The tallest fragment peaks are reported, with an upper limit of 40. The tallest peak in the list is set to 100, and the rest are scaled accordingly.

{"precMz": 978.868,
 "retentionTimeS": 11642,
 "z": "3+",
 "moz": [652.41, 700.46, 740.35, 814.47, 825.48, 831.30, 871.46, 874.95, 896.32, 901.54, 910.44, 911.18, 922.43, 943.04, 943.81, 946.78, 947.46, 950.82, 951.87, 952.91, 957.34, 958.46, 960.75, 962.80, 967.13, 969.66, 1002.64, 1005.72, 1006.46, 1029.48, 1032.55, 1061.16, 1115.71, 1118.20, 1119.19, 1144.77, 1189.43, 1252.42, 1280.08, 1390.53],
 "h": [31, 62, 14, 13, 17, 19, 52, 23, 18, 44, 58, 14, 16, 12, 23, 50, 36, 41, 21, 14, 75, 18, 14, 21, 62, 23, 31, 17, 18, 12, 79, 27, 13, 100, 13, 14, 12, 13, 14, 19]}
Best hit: [+229.1629]-YFSK[+229.1629]FGDLSSASAIMGNPQVK[+229.1629], good
Modified residues: a TMT 6/10/11-plex tag on the N-terminus, a TMT 6/10/11-plex tag on K4 and a TMT 6/10/11-plex tag on K21; Molecular formula: C125[13C]12H215N28[15N]3O37S; Matched intensity: 53%; Backbone bonds with an ion: 9 of 20; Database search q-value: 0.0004; Protein: Hemoglobin subunit beta-2 (P11517); Protein positions: 42-62; Taxon: Rattus norvegicus; Measured neutral mass: 2933.582 Da
Peak annotations:
ion	m/z
y4	700.46
y5	814.47
y6	871.46
y7	1002.64
y8	1115.71
b7²⁺	652.41
b11²⁺	831.30
b12²⁺	874.95
b13²⁺	910.44
b14²⁺	967.13
b15²⁺	1032.55
b16²⁺	1061.16
b17²⁺	1118.20
b20²⁺	1280.08
b13-H2O²⁺	901.54

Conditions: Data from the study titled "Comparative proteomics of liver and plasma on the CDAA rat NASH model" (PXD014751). Species: Rattus norvegicus. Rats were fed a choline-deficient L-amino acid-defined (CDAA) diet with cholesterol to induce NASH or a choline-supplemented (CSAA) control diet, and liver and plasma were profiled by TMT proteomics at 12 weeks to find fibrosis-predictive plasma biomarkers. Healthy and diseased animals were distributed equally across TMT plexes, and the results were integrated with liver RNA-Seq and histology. The sample: strain: Han Wistar (RjHan:WI); time: 12 weeks on diet; diet: CDAA and CSAA animals mixed in one TMT plex. The protease used was trypsin. Recorded with CID fragmentation (instrument: Orbitrap Fusion Lumos). Fragment tolerance: 0.5 m/z.